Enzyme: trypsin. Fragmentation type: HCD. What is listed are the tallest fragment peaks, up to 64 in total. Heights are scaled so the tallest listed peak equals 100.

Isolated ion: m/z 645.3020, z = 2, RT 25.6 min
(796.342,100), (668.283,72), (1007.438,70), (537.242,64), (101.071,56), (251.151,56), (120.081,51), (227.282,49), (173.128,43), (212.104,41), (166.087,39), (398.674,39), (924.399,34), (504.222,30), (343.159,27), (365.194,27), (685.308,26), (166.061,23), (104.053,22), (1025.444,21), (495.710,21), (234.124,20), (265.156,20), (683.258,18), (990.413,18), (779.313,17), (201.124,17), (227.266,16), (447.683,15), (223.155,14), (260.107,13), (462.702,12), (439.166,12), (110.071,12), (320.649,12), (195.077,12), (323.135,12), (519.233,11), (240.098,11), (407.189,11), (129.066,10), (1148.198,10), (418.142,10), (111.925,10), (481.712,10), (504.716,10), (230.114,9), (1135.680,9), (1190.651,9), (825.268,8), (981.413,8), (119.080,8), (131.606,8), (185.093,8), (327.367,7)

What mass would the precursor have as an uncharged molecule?
1288.589 Da [(m/z − 1.00728) × 2].

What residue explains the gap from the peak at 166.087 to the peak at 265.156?
The gap is 99.069, which matches valine (V), residue mass 99.068.

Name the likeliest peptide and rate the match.
  IHNGDMQQTVF 99%

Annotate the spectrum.
* 101.071 = Q immonium
* 104.053 = M immonium
* 110.071 = H immonium
* 120.081 = F immonium
* 166.087 = y1
* 173.128 = internal TV-CO
* 201.124 = internal TV
* 212.104 = internal QT-H2O
* 223.155 = a2
* 230.114 = internal QT
* 251.151 = b2
* 260.107 = internal MQ
* 265.156 = y2
* 365.194 = b3
* 398.674 = b7++
* 418.142 = internal NGDM
* 462.702 = b8++
* 504.222 = b9-H2O++
* 504.716 = b9-NH3++
* 519.233 = b5-H2O
* 537.242 = b5
* 668.283 = b6
* 779.313 = b7-NH3
* 796.342 = b7
* 924.399 = b8
* 1007.438 = b9-H2O
* 1025.444 = b9